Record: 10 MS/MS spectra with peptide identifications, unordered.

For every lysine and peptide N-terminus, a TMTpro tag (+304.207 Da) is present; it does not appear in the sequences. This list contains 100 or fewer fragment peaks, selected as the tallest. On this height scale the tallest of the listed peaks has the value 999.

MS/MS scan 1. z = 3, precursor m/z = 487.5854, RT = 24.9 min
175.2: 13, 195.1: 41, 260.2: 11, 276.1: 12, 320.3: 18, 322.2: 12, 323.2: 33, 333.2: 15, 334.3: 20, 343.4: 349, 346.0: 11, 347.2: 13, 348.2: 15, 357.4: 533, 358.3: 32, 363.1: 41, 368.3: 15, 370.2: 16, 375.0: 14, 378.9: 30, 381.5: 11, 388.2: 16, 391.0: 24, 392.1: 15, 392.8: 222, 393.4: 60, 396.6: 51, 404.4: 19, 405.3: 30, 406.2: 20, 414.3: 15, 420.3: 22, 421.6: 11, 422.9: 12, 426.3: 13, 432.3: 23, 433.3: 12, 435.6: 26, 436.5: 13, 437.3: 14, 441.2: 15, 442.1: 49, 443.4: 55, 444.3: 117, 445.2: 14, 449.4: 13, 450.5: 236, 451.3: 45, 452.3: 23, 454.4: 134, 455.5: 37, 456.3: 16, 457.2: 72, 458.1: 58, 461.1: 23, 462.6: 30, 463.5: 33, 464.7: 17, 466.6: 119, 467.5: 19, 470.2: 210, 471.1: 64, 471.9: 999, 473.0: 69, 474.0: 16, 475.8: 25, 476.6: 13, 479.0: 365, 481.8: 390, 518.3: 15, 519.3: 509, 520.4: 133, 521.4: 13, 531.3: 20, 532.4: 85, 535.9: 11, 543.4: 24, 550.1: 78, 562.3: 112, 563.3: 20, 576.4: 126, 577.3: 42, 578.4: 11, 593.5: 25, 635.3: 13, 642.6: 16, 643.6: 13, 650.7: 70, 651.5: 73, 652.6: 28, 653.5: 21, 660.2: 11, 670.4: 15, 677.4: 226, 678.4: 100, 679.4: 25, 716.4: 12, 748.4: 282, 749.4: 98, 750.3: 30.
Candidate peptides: {"VDGHADAQSTR": 0.99}
Calculated monoisotopic mass: 1459.7340 Da
Error: +0.2 ppm
Intensity explained: 56%
Bond coverage: 6 of 10
Taxon: Drosophila melanogaster
Observed mass: 1459.734 Da
Assigned peaks: 363.1: y3 | 562.3: y5 | 677.4: y6 | 748.4: y7 | 443.4: y8++ | 471.9: y9++ | 519.3: b2 | 576.4: b3 | 357.4: b4++ | 392.8: b5++ | 450.5: b6++ | 481.8: parent-H2O+++ | 520.4: b2 isotope | 563.3: y5 isotope | 577.3: b3 isotope | 678.4: y6 isotope | 749.4: y7 isotope

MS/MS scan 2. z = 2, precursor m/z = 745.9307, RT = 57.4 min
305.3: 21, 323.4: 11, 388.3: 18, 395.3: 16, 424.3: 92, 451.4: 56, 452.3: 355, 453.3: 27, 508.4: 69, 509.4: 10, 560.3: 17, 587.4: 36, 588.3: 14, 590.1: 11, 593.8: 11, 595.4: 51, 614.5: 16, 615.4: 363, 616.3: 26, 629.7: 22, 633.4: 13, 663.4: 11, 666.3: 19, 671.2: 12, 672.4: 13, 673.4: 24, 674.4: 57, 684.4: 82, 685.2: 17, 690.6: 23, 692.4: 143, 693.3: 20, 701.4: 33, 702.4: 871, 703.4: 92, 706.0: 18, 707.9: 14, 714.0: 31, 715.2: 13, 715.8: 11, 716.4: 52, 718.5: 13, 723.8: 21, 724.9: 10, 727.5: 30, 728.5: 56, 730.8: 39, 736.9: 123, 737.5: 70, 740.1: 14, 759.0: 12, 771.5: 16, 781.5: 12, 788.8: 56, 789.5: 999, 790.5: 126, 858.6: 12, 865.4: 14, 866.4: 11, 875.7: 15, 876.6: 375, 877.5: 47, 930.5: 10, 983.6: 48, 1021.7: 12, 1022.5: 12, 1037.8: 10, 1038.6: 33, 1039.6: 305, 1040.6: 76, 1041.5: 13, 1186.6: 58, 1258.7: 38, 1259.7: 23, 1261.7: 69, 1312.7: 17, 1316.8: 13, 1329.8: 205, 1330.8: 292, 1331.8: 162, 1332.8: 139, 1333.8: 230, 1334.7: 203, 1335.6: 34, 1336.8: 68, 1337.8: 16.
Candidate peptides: {"FYSPPSGK": 0.99}
Calculated monoisotopic mass: 1489.8426 Da
Error: +2.8 ppm
Intensity explained: 63%
Bond coverage: 7 of 7
Taxon: Drosophila melanogaster
Observed mass: 1489.847 Da
Assigned peaks: 451.4: y1 | 508.4: y2 | 595.4: y3 | 692.4: y4 | 789.5: y5 | 876.6: y6 | 1039.6: y7 | 452.3: b1 | 615.4: b2 | 702.4: b3 | 983.6: b6 | 1040.6: b7 | 684.4: b3-H2O | 424.3: a1 | 587.4: a2 | 736.9: parent-H2O++ | 453.3: b1 isotope | 509.4: y2 isotope | 616.3: b2 isotope | 693.3: y4 isotope | 703.4: b3 isotope | 790.5: y5 isotope | 877.5: y6 isotope | 1041.5: b7 isotope

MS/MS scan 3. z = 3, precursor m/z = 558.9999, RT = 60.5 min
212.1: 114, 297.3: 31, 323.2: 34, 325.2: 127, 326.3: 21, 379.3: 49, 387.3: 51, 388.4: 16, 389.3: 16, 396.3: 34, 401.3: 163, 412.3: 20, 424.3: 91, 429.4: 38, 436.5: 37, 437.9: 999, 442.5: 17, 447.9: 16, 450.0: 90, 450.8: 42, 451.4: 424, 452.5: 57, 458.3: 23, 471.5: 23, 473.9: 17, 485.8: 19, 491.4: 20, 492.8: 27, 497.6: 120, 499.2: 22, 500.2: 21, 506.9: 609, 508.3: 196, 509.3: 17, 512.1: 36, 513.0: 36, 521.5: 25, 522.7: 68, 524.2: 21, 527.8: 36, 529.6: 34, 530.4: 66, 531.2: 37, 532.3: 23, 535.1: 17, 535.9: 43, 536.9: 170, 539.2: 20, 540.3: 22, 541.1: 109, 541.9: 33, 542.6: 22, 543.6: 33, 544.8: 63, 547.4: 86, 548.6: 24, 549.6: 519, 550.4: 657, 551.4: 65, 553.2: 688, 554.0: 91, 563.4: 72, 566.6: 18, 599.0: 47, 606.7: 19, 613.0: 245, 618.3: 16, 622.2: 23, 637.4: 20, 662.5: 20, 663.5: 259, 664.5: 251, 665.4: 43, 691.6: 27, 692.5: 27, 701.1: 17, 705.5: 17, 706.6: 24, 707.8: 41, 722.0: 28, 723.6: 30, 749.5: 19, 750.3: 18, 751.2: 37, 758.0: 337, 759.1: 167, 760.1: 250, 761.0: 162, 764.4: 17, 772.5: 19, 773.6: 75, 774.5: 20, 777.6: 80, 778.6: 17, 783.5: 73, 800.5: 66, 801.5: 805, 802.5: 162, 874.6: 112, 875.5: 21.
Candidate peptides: {"MLDHPNIVK": 0.99}
Calculated monoisotopic mass: 1673.9784 Da
Error: -0.3 ppm
Intensity explained: 53%
Bond coverage: 6 of 8
Taxon: Drosophila melanogaster
Observed mass: 1673.978 Da
Assigned peaks: 451.4: y1 | 550.4: y2 | 663.5: y3 | 777.6: y4 | 874.6: y5 | 437.9: y5++ | 549.6: b2 | 801.5: b4 | 401.3: b4++ | 450.0: b5++ | 613.0: b8++ | 783.5: b4-H2O | 553.2: parent-H2O+++ | 452.5: y1 isotope | 551.4: y2 isotope | 778.6: y4 isotope | 802.5: b4 isotope | 875.5: y5 isotope

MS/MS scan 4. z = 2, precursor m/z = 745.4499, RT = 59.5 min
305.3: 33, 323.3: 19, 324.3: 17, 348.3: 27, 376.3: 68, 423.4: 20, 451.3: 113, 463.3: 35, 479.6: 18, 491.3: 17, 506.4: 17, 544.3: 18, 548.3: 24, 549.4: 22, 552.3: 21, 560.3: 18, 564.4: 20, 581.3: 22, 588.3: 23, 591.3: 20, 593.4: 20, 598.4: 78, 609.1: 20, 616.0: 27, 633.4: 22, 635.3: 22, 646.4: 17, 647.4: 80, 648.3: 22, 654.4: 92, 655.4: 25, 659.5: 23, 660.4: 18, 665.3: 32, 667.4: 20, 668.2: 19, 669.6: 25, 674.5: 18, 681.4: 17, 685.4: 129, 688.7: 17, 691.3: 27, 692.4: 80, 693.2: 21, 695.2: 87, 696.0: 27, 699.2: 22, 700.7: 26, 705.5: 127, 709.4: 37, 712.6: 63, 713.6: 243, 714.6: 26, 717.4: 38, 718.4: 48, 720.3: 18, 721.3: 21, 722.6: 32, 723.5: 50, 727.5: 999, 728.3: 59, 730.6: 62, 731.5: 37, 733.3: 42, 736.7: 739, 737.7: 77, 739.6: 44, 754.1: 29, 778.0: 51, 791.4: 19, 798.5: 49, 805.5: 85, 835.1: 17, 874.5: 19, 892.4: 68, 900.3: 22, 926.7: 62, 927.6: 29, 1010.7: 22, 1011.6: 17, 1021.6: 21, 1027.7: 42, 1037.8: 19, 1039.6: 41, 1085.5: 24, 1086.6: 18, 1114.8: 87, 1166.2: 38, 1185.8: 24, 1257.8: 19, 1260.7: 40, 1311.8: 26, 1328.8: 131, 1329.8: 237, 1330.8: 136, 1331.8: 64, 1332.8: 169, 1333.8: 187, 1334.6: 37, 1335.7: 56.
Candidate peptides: {"ASTQLSFK": 0.99}
Calculated monoisotopic mass: 1488.8797 Da
Error: +3.7 ppm
Intensity explained: 28%
Bond coverage: 7 of 7
Taxon: Drosophila melanogaster
Observed mass: 1488.885 Da
Assigned peaks: 451.3: y1 | 598.4: y2 | 685.4: y3 | 798.5: y4 | 1027.7: y6 | 1114.8: y7 | 376.3: b1 | 463.3: b2 | 564.4: b3 | 692.4: b4 | 805.5: b5 | 892.4: b6 | 1039.6: b7 | 581.3: y2-NH3 | 1010.7: y6-NH3 | 874.5: b6-H2O | 1021.6: b7-H2O | 348.3: a1 | 736.7: parent-H2O++

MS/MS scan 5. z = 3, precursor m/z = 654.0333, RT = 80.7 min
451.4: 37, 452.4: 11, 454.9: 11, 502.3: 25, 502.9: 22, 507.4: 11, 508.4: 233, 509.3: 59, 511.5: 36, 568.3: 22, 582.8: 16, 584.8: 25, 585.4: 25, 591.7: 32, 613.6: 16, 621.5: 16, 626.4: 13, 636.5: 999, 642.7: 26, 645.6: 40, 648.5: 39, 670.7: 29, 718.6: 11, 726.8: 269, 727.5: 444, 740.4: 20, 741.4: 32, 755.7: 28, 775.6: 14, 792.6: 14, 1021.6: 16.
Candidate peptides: {"DQMQTLFGNIGK": 0.90}
Calculated monoisotopic mass: 1959.0745 Da
Error: +1.8 ppm
Intensity explained: 28%
Bond coverage: 4 of 11
Taxon: Drosophila melanogaster
Observed mass: 1959.078 Da
Assigned peaks: 451.4: y1 | 508.4: y2 | 1021.6: b6 | 511.5: b6++ | 584.8: b7++ | 726.8: b10++ | 568.3: y8-H2O++ | 502.3: b6-H2O++ | 452.4: y1 isotope | 509.3: y2 isotope

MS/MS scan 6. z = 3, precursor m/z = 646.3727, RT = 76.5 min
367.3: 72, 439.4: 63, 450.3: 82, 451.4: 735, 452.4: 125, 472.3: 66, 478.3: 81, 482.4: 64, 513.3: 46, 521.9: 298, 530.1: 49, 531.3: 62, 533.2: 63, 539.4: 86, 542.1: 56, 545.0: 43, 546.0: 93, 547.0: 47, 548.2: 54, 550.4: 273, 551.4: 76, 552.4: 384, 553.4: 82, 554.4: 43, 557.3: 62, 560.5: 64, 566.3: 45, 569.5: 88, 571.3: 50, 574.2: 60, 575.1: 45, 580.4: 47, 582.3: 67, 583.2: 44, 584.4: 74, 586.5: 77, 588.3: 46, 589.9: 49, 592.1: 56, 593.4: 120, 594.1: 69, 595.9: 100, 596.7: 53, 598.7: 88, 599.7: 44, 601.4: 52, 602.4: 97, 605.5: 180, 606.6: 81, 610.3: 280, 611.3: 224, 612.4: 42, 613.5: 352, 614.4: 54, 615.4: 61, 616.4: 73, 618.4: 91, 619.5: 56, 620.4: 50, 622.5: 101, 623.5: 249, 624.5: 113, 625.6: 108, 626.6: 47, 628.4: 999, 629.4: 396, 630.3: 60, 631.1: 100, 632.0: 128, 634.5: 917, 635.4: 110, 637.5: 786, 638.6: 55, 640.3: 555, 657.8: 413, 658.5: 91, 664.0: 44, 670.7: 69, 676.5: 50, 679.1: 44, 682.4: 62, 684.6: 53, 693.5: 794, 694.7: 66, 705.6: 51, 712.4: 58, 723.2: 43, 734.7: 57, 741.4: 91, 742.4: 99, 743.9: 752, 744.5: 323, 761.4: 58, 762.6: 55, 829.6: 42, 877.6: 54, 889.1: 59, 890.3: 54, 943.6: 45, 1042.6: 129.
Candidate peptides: {"YTIFNVGSGAATK": 0.99}
Calculated monoisotopic mass: 1936.0915 Da
Error: +2.5 ppm
Intensity explained: 48%
Bond coverage: 10 of 12
Taxon: Drosophila melanogaster
Observed mass: 1936.096 Da
Assigned peaks: 451.4: y1 | 552.4: y2 | 623.5: y3 | 628.4: y10++ | 569.5: b2 | 682.4: b3 | 829.6: b4 | 943.6: b5 | 1042.6: b6 | 521.9: b6++ | 550.4: b7++ | 622.5: b9++ | 657.8: b10++ | 693.5: b11++ | 743.9: b12++ | 605.5: y3-H2O | 546.0: y9-H2O++ | 613.5: b9-H2O++ | 640.3: parent-H2O+++ | 452.4: y1 isotope | 553.4: y2 isotope | 606.6: y3-H2O isotope | 624.5: y3 isotope

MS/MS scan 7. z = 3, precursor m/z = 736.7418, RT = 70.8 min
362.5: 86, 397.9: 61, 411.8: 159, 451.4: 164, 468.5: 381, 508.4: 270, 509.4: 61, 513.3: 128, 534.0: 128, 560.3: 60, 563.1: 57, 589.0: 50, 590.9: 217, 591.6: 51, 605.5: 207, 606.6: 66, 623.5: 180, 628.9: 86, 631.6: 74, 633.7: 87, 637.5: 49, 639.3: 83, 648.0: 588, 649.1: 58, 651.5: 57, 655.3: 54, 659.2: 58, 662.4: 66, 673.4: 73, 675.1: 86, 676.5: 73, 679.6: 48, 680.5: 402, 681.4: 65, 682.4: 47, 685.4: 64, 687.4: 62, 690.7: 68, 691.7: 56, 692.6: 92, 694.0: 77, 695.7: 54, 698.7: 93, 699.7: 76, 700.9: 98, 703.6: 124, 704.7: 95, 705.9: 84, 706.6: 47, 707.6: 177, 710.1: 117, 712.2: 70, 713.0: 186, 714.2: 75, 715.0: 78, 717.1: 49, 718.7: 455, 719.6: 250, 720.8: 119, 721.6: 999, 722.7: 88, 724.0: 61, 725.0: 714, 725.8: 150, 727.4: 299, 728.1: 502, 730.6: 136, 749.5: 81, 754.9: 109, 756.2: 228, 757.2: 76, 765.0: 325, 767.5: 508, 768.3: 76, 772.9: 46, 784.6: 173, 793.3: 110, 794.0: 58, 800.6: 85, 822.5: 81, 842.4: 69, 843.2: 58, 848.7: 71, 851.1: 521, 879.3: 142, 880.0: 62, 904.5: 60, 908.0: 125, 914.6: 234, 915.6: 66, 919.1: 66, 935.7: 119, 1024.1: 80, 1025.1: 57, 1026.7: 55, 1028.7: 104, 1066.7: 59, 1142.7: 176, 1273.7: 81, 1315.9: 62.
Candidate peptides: {"HAPLVIMNNFSGDGK": 0.99}
Calculated monoisotopic mass: 2207.2018 Da
Error: +0.8 ppm
Intensity explained: 48%
Bond coverage: 12 of 14
Taxon: Drosophila melanogaster
Observed mass: 2207.204 Da
Assigned peaks: 451.4: y1 | 508.4: y2 | 623.5: y3 | 680.5: y4 | 767.5: y5 | 914.6: y6 | 1028.7: y7 | 1142.7: y8 | 1273.7: y9 | 637.5: y9++ | 694.0: y10++ | 848.7: y13++ | 513.3: b2 | 362.5: b4++ | 822.5: b5 | 411.8: b5++ | 935.7: b6 | 468.5: b6++ | 1066.7: b7 | 534.0: b7++ | 590.9: b8++ | 648.0: b9++ | 721.6: b10++ | 765.0: b11++ | 851.1: b13++ | 749.5: y5-H2O | 756.2: b11-H2O++ | 784.6: b12-H2O++ | 509.4: y2 isotope | 681.4: y4 isotope | 768.3: y5 isotope | 915.6: y6 isotope

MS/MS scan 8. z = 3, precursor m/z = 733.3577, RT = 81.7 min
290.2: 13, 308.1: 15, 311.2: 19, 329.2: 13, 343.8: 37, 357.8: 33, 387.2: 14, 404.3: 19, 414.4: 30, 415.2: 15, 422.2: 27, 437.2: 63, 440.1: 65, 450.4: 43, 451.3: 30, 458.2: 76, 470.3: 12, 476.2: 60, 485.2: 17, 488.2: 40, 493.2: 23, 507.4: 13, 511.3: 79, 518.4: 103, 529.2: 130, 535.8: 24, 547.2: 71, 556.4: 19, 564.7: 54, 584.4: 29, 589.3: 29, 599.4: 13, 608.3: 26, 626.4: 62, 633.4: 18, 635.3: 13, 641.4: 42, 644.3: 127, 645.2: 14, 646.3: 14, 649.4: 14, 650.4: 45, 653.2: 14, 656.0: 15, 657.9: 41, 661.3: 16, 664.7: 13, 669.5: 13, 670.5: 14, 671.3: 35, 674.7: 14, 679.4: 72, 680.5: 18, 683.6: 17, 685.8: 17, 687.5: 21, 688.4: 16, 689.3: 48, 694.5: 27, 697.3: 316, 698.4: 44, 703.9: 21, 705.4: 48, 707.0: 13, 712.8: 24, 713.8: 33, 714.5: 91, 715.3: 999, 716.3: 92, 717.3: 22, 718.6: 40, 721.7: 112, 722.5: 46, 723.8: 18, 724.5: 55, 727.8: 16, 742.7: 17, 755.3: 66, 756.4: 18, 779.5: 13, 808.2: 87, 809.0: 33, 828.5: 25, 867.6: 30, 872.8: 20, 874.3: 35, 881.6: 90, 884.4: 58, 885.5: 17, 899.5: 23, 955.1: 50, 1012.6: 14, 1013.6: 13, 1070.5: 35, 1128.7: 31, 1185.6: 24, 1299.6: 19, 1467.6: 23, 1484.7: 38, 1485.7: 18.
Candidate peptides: {"VNPVNANDWENGFFDR": 0.99}
Calculated monoisotopic mass: 2197.0513 Da
Error: -0.0 ppm
Intensity explained: 29%
Bond coverage: 12 of 15
Taxon: Drosophila melanogaster
Observed mass: 2197.051 Da
Assigned peaks: 437.2: y3 | 641.4: y5 | 755.3: y6 | 884.4: y7 | 1070.5: y8 | 535.8: y8++ | 1185.6: y9 | 650.4: y10++ | 1484.7: y12 | 518.4: b2 | 714.5: b4 | 828.5: b5 | 899.5: b6 | 1128.7: b8 | 657.9: b9++ | 808.2: b12++ | 955.1: b14++ | 1467.6: y12-NH3 | 697.3: b4-NH3 | 881.6: b13++ or b6-H2O | 698.4: b4-NH3 isotope | 756.4: y6 isotope | 885.5: y7 isotope | 1485.7: y12 isotope

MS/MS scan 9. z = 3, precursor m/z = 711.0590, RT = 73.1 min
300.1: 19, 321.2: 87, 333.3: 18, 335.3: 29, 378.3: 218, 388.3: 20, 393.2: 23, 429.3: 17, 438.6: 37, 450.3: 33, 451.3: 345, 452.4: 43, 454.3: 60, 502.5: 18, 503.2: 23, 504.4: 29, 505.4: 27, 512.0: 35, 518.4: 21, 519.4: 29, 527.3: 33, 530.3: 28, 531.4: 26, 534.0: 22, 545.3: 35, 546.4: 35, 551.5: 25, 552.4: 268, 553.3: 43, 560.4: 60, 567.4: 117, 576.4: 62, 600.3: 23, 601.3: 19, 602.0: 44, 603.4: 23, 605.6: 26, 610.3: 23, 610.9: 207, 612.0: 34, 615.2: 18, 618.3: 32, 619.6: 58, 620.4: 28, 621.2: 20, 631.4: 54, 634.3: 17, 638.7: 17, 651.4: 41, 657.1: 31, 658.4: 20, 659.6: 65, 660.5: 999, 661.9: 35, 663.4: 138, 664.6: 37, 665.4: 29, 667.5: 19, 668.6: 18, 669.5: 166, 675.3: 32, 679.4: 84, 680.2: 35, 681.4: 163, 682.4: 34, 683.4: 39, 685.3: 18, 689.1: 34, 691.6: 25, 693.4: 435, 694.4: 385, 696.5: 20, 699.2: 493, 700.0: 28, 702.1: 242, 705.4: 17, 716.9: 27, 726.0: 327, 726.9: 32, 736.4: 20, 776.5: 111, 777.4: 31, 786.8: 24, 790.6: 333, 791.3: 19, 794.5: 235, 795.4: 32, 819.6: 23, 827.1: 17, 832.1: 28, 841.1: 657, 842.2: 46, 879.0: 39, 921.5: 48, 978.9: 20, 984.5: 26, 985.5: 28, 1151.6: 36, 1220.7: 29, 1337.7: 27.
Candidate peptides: {"ATVESETESVLETK": 0.99}
Calculated monoisotopic mass: 2130.1553 Da
Error: -0.1 ppm
Intensity explained: 52%
Bond coverage: 7 of 13
Taxon: Drosophila melanogaster
Observed mass: 2130.155 Da
Assigned peaks: 451.3: y1 | 552.4: y2 | 681.4: y3 | 794.5: y4 | 705.4: b4 | 921.5: b6 | 1151.6: b8 | 1337.7: b10 | 669.5: b10++ | 726.0: b11++ | 790.6: b12++ | 841.1: b13++ | 663.4: y3-H2O | 776.5: y4-H2O | 567.4: b8-H2O++ | 610.9: b9-H2O++ | 660.5: b10-H2O++ | 452.4: y1 isotope | 553.3: y2 isotope | 664.6: y3-H2O isotope | 682.4: y3 isotope | 795.4: y4 isotope

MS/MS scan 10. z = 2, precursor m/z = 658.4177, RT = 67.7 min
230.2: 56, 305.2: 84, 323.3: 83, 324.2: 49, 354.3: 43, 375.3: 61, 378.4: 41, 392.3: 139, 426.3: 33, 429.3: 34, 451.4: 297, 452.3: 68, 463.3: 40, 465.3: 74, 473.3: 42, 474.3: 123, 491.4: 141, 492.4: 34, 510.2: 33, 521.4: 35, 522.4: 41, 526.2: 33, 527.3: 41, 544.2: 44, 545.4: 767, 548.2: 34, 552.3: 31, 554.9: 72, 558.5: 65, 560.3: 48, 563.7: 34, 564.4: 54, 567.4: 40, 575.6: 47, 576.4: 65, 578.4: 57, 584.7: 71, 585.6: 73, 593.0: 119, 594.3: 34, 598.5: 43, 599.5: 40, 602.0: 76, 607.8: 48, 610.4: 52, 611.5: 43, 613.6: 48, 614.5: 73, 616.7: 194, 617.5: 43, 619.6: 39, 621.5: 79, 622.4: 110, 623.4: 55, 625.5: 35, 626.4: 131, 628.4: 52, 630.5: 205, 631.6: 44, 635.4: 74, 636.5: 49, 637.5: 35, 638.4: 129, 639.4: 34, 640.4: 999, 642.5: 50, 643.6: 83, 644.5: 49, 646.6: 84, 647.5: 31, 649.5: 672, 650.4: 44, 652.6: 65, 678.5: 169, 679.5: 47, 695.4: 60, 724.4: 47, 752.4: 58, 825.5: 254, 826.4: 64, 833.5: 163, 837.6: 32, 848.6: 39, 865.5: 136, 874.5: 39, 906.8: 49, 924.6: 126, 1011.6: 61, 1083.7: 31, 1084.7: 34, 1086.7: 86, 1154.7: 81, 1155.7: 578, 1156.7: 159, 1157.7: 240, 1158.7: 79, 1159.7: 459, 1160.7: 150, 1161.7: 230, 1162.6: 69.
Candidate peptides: {"SVFGGLK": 0.99}
Calculated monoisotopic mass: 1314.8157 Da
Error: +3.9 ppm
Intensity explained: 27%
Bond coverage: 6 of 6
Taxon: Drosophila melanogaster
Observed mass: 1314.821 Da
Assigned peaks: 451.4: y1 | 564.4: y2 | 621.5: y3 | 678.5: y4 | 825.5: y5 | 924.6: y6 | 392.3: b1 | 491.4: b2 | 638.4: b3 | 695.4: b4 | 752.4: b5 | 865.5: b6 | 473.3: b2-H2O | 474.3: b2-NH3 | 463.3: a2 | 610.4: a3 | 649.5: parent-H2O++ | 452.3: y1 isotope | 492.4: b2 isotope | 639.4: b3 isotope | 679.5: y4 isotope | 826.4: y5 isotope

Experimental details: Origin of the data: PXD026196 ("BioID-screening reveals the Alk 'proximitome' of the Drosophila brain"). This sample is of Drosophila melanogaster origin. The study maps proteins in proximity to the receptor tyrosine kinase Alk in the Drosophila larval brain by in vivo proximity labelling with BirA*, TurboID and miniTurbo fused to endogenous Alk via CRISPR/Cas9 knock-in. Biotinylated proteins were enriched on streptavidin and quantified by multiplexed TMTpro LC-MS/MS against control brains. Experimental condition: material: larval brain; extract: streptavidin pull-down of biotinylated proteins. Proteolysis was carried out with trypsin. MS/MS on Orbitrap Fusion Lumos, fragmentation by CID. MS2 resolution: low (0.5 m/z tolerance).